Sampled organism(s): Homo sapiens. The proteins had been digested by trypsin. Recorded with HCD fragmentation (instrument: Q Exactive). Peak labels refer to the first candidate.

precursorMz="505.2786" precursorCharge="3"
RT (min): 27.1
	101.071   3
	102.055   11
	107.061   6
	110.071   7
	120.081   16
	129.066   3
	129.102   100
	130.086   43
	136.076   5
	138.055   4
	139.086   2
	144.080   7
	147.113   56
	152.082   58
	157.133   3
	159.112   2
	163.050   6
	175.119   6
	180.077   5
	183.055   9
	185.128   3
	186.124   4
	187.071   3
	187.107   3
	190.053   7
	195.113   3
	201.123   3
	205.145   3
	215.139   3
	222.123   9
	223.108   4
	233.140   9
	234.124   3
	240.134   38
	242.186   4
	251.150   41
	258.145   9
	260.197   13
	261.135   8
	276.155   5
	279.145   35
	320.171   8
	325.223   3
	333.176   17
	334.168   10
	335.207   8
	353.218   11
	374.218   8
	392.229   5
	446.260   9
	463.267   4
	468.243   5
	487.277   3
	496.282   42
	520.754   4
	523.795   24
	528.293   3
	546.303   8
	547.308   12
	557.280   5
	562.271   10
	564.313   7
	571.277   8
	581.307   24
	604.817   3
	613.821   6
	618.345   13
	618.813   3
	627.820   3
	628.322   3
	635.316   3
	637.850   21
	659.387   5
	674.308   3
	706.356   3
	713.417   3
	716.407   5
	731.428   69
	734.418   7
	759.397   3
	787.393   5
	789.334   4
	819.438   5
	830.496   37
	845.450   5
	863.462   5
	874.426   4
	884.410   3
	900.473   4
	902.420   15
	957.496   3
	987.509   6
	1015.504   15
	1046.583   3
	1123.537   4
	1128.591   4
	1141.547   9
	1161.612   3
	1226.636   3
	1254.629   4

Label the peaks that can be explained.
* 129.10 = y1-H2O+
* 147.11 = y1+
* 130.09 = y1-NH3+
* 240.13 = b2+
* 581.31 = y10++
* 523.80 = y9++
* 637.85 = y11++
* 260.20 = y2+
* 353.22 = b3+
* 102.06 = E immonium
* 562.27 = b10-H2O++
* 222.12 = b2-H2O+
* 1141.55 = b10+
* 335.21 = b3-H2O+
* 571.28 = b10++
* 468.24 = b4+
* 1254.63 = b11+
* 223.11 = b2-NH3+
* 520.75 = b9++
* 1123.54 = b10-H2O+
* 242.19 = y2-H2O+
* 325.22 = a3+
* 618.81 = b11-H2O++
* 1226.64 = a11+
* 101.07 = Q immonium
* 1046.58 = y9+
* 1161.61 = y10+
* 628.32 = b11++ isotope
* 627.82 = b11++

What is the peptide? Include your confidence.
{"[Gln->pyro-Glu]-QKIDGTERETILK": 0.99}

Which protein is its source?
Low-density lipoprotein receptor-related protein 1B (LRP1B, Q9NZR2), residues 583 to 595 (other genes whose proteins hold it: 1).

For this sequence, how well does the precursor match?
Calculated m/z 505.2789 implies an error of -0.5 ppm.

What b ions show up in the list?
b2, b3, b4, b9, b10 and b11.

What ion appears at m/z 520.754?
m/z 520.754 is identified as b9++, representing the first 9 residues (QKIDGTERE), charge 2+.